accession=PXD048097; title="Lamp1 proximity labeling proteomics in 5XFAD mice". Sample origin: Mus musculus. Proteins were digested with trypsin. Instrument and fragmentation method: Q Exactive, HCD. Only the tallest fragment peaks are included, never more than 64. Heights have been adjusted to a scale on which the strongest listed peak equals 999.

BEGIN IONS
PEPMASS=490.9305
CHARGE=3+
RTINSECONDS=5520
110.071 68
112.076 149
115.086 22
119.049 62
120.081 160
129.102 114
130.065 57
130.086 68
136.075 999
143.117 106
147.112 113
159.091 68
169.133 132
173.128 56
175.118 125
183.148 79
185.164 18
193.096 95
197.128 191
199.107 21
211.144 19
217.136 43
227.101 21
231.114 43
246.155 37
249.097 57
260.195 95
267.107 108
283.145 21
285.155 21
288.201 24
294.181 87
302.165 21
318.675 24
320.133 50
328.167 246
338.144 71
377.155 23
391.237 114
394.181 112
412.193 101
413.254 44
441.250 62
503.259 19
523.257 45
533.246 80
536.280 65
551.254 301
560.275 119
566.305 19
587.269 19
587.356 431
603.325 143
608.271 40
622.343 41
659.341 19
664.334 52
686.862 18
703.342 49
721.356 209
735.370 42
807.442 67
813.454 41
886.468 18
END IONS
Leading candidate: EHAGK(fo)IGYPVMIK (prob. 90%)
Monoisotopic mass: 1469.7701 Da
Matched intensity: 65%
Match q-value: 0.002
Source protein: Methylcrotonoyl-CoA carboxylase subunit alpha, mitochondrial (Mccc1, Q99MR8)
Residues: 189-201
Protein's organism: Mus musculus
Observed mass: 1469.770 Da
Matched peaks:
ion	m/z
y(1)	147.112
y(2)	260.195
y(3)	391.237
y(5)	587.356
y(5)++	294.181
y(7)	807.442
b(2)	267.107
b(3)	338.144
b(5)	551.254
b(6)	664.334
b(7)	721.356
y(1)-H2O	129.102
y(1)-NH3	130.086
b(2)-H2O	249.097
b(3)-H2O	320.133
b(4)-H2O	377.155
b(5)-H2O	533.246
b(7)-H2O	703.342
a(5)	523.257
internal PV-CO	169.133
internal PV	197.128
internal VM	231.114
internal AGK(fo)	285.155
internal PVM	328.167
internal PVMI	441.250
immonium H	110.071
immonium Y	136.075